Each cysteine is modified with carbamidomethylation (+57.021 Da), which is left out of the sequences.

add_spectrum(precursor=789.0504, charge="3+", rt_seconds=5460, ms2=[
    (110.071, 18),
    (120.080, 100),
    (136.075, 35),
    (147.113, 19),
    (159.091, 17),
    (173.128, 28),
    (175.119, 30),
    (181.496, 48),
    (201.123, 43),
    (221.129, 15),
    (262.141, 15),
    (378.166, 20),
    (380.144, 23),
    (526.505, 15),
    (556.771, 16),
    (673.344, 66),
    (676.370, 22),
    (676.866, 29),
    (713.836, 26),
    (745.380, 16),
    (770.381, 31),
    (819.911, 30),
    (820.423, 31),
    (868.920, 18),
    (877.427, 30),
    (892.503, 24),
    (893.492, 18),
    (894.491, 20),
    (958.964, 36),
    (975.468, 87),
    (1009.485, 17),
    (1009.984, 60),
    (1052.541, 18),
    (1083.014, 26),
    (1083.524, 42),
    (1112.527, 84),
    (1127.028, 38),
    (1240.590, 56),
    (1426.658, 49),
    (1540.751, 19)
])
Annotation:
175.119,y1
673.344,y5
975.468,y8
1112.527,y9
556.771,y9^2
1240.590,y10
1426.658,y11
713.836,y11^2
770.381,y12^2
819.911,y13^2
877.427,y14^2
958.964,y15^2
1009.485,y16^2
1083.014,y17^2
201.123,b2
868.920,y14-17^2
173.128,a2
378.166,internal-YDV
380.144,internal-TYD
110.071,imm. H
120.080,imm. F
136.075,imm. Y
159.091,imm. W
1083.524,y17^2 M+1
Likeliest peptide: ISFTYDVLWQHSNTPWSQR
Est. probability: 99%
Modified residues: none | Formula: C109H153N29O31 | Calculated monoisotopic mass: 2364.1287 Da | Precursor error: +0.3 ppm | Intensity explained: 70% | Taxon: Toxoplasma gondii | Measured neutral mass: 2364.129 Da | Residues the ladder does not order: I1-S2, S12-T14, P15-Q18

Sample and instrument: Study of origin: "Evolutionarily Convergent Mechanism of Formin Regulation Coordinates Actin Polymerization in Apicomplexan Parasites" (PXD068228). The sample comes from Toxoplasma gondii ME49. Conditions of this sample: strain: ME49; extract: in-gel tryptic digest. The protease used was trypsin. Mass spectrometer used: Orbitrap Eclipse.